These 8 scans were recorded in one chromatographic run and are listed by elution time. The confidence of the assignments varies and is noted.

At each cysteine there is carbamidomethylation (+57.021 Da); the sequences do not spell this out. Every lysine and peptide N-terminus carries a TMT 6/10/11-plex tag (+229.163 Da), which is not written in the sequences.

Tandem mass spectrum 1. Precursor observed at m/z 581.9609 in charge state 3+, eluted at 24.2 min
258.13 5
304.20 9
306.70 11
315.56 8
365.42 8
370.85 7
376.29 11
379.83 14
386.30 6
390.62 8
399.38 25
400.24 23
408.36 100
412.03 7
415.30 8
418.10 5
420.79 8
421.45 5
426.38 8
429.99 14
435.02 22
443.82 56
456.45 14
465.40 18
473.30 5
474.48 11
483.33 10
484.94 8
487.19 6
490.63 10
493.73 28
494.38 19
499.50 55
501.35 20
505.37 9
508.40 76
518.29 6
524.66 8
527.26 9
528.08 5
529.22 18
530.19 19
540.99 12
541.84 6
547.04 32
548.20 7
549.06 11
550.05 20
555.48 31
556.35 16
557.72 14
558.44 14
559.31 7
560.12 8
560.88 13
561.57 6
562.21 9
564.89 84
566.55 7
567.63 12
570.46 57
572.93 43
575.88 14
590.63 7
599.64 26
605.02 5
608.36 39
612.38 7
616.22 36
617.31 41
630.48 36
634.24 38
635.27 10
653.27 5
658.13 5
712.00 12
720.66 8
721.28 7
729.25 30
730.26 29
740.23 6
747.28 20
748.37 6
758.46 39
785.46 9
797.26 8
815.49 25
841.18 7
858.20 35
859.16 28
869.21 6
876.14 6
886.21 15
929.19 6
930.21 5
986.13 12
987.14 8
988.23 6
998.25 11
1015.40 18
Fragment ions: y(2) (304.20); y(4) (547.04); y(5) (616.22); y(6) (729.25); y(7) (858.20); y(7) 2+ (429.99); y(8) 2+ (465.40); y(9) 2+ (493.73); y(10) 2+ (557.72); b(3) (501.35); b(4) (630.48); b(5) (758.46); b(6) (815.49); b(7) 2+ (443.82); b(8) (1015.40); b(8) 2+ (508.40); b(9) 2+ (564.89); b(13) 2+ (785.46); y(4)-H2O (529.22); y(4)-NH3 (530.19); b(3)-H2O (483.33); b(4)-H2O (612.38); b(8)-H2O 2+ (499.50); a(3) (473.30); y(4) 13C (548.20)
Interpretation: AVTEQGAELS(-h2o)NEER - 0.55; AVTEQGAELSNE(-h2o)ER - 0.15; AVTEQGAE(-h2o)LSNEER - 0.10; AVTEQGAELSNEE(-h2o)R - 0.05
Same sequence; the site is what is uncertain.
Source protein: 14-3-3 protein theta (YWHAQ, P27348)
Position in protein: 28-41
Observed mass: 1742.861 Da

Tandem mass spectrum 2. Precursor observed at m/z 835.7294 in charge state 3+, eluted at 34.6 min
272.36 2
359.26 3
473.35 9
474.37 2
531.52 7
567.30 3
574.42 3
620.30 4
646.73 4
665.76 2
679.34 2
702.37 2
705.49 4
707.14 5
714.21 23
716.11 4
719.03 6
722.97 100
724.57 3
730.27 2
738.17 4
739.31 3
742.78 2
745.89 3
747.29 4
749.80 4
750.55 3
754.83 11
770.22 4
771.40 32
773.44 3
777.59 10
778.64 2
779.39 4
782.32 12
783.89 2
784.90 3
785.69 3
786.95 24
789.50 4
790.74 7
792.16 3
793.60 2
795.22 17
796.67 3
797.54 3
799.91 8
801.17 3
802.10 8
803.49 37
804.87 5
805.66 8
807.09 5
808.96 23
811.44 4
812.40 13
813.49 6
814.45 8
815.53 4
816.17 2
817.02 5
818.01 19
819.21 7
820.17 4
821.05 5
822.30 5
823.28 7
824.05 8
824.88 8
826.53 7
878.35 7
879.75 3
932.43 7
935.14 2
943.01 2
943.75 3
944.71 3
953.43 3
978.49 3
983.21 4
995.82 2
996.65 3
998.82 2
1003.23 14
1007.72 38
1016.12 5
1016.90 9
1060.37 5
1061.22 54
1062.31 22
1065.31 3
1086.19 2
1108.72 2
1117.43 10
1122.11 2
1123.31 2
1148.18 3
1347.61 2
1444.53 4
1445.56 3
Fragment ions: y(3) (359.26); y(4) (473.35); y(5) (620.30); y(6) (707.14); y(8) (878.35); y(12) (1347.61); y(13) (1444.53); y(13) 2+ (722.97); b(5) (747.29); b(7) (932.43); b(8) (1061.22); b(17) 2+ (1016.90); b(19) 2+ (1117.43); y(13)-NH3 2+ or y(13)-H2O 2+ (714.21); y(9) or b(17)-H2O 2+ (1007.72); y(4) 13C (474.37); b(8) 13C (1062.31); y(13) 13C (1445.56)
Interpretation: TVSETANEPPQDEGNSFNSPR - 0.99
Source protein: Eukaryotic translation initiation factor 3 subunit D (EIF3D, O15371)
Position in protein: 290-310
Observed mass: 2504.166 Da
Residues the ladder does not order: T1-T5, A6-N7, P10-E13, G14-N15, P20-R21

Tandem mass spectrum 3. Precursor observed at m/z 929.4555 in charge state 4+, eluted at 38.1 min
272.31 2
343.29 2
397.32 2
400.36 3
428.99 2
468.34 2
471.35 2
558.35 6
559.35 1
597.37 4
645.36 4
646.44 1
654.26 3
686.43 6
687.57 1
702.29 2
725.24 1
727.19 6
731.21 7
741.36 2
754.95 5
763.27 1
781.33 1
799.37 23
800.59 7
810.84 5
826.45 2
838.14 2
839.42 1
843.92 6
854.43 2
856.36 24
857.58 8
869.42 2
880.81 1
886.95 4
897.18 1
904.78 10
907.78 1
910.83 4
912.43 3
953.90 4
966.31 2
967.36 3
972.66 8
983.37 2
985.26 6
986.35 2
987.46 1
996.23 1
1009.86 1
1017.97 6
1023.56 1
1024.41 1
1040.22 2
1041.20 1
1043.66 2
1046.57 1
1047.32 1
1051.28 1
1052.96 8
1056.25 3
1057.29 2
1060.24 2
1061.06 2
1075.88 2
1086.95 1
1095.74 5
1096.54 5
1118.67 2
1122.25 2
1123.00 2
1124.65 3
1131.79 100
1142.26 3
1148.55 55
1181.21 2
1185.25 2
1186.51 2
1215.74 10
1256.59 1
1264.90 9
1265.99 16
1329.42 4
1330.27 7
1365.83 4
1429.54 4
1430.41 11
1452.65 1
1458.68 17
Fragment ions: y(6) (645.36); y(8) (799.37); y(8) 2+ (400.36); y(9) (856.36); y(20) 2+ (953.90); y(32) 3+ (1052.96); b(5) (686.43); b(7) (912.43); b(8) (983.37); b(16) 2+ (904.78); b(21) 2+ (1131.79); b(24) 2+ (1264.90); b(28) 2+ (1458.68); b(34) 3+ (1148.55); y(10)-H2O (967.36); b(23) 2+ or y(25)-H2O 2+ (1215.74); y(6) 13C (646.44); b(5) 13C (687.57)
Interpretation: SSPGQPEAGPEGAQERPSQAAPAVEAEGPGSSQAPR selected as M+1 - 0.85
Source protein: Alpha-taxilin (TXLNA, P40222)
Position in protein: 18-53
Observed mass: 3713.793 Da (M+1 peak)
Residues the ladder does not order: S1-G4, P6-E7, G9-R16, P17-A21, P22-V24, E25-E27, P29-G30, S31-A34, P35-R36

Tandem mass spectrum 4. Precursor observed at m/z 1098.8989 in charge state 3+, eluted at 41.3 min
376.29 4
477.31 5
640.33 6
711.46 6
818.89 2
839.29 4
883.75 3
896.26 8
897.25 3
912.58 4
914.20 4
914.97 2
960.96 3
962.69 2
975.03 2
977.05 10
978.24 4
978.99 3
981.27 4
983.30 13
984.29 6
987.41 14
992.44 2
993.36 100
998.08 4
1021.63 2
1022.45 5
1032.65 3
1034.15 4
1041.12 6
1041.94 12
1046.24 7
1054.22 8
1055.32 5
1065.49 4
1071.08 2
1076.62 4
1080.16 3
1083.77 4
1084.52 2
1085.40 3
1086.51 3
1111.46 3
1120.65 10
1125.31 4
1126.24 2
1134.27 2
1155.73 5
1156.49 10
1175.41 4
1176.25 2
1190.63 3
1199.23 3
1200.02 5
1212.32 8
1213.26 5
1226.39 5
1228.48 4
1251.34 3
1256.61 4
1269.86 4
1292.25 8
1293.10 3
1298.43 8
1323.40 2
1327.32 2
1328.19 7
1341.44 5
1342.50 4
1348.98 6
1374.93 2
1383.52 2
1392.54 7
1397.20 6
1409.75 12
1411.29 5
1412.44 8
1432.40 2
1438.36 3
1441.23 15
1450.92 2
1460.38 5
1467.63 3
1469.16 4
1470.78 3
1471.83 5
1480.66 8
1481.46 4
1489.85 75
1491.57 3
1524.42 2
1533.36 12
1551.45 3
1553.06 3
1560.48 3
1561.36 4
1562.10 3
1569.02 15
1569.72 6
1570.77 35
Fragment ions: y(3) (640.33); y(6) (839.29); y(7) (896.26); y(8) (983.30); y(9) (1054.22); y(10) (1125.31); y(11) (1212.32); y(12) (1341.44); y(15) 2+ (978.99); y(16) 2+ (1022.45); y(22) 2+ (1298.43); y(23) 2+ (1348.98); y(24) 2+ (1392.54); y(25) 2+ (1441.23); y(26) 2+ (1489.85); y(26) 3+ (993.36); b(11) (1251.34); b(13) (1467.63); b(15) 2+ (977.05); b(16) 2+ (1041.94); b(18) 2+ (1120.65); b(19) 2+ (1156.49); b(25) 2+ (1409.75); y(26)-H2O 3+ (987.41); y(7) 13C (897.25); y(8) 13C (984.29); y(9) 13C (1055.32); y(10) 13C (1126.24); y(11) 13C (1213.26); y(12) 13C (1342.50)
Interpretation: SPPSTGSTYGSSQ(deam)KEESAASGGAAYTK - 0.80; SPPSTGSTYGSSQKEESAASGGAAYTK selected as M+1 - 0.10
Deamidation and a 13C precursor both add about 1 Da.
Source protein: Thyroid hormone receptor-associated protein 3 (THRAP3, Q9Y2W1)
Position in protein: 320-346
Observed mass: 3293.675 Da

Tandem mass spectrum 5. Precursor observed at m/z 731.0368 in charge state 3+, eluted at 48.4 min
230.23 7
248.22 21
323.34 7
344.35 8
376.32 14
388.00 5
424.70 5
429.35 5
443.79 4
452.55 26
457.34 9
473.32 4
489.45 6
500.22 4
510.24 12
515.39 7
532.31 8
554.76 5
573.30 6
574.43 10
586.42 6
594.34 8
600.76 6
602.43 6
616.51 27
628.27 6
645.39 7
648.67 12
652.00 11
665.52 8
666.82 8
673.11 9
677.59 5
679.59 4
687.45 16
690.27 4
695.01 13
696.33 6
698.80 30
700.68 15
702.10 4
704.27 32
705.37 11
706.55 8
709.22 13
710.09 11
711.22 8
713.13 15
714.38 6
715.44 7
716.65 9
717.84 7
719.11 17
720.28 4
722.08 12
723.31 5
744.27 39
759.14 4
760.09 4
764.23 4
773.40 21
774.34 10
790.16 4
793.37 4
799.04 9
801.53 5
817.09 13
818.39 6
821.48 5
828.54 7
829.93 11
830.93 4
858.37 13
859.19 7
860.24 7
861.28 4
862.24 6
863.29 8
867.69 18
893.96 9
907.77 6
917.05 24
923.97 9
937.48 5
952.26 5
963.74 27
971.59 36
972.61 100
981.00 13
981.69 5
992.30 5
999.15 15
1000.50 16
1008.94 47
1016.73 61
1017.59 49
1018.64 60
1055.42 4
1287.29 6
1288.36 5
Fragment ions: y(1) (376.32); y(2) (532.31); y(3) (645.39); y(6) (1018.64); y(7) 2+ (574.43); y(9) 2+ (687.45); y(10) 2+ (744.27); y(13) 2+ (917.05); b(5) (818.39); b(10) 2+ (709.22); y(2)-NH3 (515.39); y(6)-H2O (1000.50); b(3)-NH3 (573.30)
Interpretation: Q(deam)CADLPEEDEELRK - 0.35
Observed mass: 2190.089 Da

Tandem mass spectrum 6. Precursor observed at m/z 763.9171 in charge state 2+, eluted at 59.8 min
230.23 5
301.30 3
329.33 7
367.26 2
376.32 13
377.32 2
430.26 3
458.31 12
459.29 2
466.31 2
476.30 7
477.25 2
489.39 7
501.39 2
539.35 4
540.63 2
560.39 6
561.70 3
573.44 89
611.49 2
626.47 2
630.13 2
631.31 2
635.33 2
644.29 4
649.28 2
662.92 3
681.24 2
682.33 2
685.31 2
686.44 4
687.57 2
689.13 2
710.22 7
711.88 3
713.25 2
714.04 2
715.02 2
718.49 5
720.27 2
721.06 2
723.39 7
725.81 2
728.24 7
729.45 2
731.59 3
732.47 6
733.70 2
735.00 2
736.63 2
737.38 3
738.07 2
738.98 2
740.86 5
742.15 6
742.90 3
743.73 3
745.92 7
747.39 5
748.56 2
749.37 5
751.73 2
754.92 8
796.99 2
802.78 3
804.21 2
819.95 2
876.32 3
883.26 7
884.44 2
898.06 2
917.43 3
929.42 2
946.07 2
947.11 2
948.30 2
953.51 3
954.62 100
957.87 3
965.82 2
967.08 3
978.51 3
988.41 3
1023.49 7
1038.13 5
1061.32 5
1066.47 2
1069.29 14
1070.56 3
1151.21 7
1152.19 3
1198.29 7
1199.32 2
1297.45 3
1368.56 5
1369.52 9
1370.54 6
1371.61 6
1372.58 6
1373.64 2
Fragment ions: y(1) (376.32); y(2) (489.39); y(3) (560.39); y(4) (723.39); y(6) (954.62); y(7) (1069.29); b(1) (329.33); b(2) (458.31); b(3) (573.44); b(4) (644.29); a(1) (301.30); a(2) (430.26); y(1) 13C (377.32); b(2) 13C (459.29)
Interpretation: VEN(deam)ACYALK - 0.99
Source protein: Translin-associated protein X (TSNAX, Q99598)
Position in protein: 253-261
Observed mass: 1525.820 Da
Residues the ladder does not order: none

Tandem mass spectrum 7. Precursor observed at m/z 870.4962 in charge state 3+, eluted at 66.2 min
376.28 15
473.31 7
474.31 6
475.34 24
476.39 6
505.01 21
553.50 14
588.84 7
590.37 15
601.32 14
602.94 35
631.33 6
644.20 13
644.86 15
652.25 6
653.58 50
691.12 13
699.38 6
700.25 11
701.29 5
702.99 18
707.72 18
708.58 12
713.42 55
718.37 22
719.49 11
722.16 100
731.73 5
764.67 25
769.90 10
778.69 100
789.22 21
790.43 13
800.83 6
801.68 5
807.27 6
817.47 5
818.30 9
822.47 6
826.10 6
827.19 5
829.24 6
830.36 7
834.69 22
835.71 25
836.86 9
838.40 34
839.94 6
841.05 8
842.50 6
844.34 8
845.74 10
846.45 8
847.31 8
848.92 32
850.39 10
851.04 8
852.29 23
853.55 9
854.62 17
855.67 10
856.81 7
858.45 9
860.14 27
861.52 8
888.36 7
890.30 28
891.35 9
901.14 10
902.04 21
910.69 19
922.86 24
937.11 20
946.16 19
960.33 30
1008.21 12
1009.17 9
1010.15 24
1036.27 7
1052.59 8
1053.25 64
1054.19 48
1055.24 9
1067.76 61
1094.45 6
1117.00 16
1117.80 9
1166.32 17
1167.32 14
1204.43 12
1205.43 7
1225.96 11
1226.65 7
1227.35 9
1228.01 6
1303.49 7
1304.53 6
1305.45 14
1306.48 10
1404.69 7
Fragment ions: y(1) (376.28); y(2) (475.34); y(3) (590.37); y(4) (718.37); y(5) (789.22); y(6) (890.30); y(7) (1053.25); y(8) (1166.32); y(9) (1303.49); y(9) 2+ (652.25); y(10) (1404.69); y(10) 2+ (702.99); y(12) 2+ (800.83); b(5) (1008.21); b(7) (1204.43); b(7) 2+ (602.94); b(8) (1305.45); b(8) 2+ (653.58); b(9) 2+ (722.16); b(10) 2+ (778.69); b(11) 2+ (860.14); b(12) 2+ (910.69); b(13) 2+ (946.16); b(14) 2+ (1010.15); b(15) 2+ (1067.76); b(16) 2+ (1117.00); y(4)-H2O (700.25); y(7)-NH3 (1036.27); y(13)-H2O 2+ (848.92); b(2) or b(8)-H2O 2+ (644.20); y(2) 13C (476.39); y(4) 13C (719.49); y(6) 13C (891.35); b(5) 13C (1009.17); y(7) 13C (1054.19); y(8) 13C (1167.32); b(7) 13C (1205.43); y(9) 13C (1304.53); b(8) 13C (1306.48)
Interpretation: KGSYNPVTHIYTAQDVK selected as M+1 - 0.99
Source protein: Beta-hexosaminidase subunit alpha (HEXA, P06865)
Position in protein: 224-240
Observed mass: 2608.467 Da (M+1 peak)
Residues the ladder does not order: K1-N5, P6-V7

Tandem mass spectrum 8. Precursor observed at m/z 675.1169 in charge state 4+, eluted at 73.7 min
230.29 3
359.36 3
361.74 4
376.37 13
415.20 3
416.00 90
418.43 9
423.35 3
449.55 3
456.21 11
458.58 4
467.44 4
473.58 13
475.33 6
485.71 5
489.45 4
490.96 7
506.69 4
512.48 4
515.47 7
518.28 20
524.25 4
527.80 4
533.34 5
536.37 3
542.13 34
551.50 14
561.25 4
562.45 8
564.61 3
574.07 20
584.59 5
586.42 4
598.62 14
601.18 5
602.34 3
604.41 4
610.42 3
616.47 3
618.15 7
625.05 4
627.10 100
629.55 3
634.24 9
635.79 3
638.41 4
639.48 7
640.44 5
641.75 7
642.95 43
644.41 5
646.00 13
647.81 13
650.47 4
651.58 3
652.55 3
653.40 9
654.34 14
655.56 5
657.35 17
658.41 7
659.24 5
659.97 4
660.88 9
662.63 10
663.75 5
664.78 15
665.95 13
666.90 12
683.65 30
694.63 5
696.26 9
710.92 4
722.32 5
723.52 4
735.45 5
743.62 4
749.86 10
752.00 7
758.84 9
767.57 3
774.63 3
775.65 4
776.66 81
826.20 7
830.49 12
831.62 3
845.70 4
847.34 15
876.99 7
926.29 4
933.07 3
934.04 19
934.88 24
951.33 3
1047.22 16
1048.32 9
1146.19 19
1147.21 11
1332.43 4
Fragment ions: no assignments
Interpretation: not identified
Observed mass: 2696.438 Da

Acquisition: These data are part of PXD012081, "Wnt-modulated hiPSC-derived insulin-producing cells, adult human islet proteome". The sample was prepared from Homo sapiens. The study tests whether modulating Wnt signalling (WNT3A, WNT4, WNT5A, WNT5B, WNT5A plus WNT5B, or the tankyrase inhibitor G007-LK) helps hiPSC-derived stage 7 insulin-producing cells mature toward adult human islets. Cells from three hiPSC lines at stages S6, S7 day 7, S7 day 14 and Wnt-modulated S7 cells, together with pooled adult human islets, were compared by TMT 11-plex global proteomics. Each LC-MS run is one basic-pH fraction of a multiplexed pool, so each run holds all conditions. The sample: run type: fraction series; material: hiPSC-derived pancreatic endocrine cells and adult pancreatic islets (mixed in TMT pool); extract: basic pH reversed-phase peptide fraction. Proteolysis: trypsin. The instrument was Orbitrap Fusion, and the fragmentation method was CID. Fragment masses are of low resolution, good to about 0.5 m/z.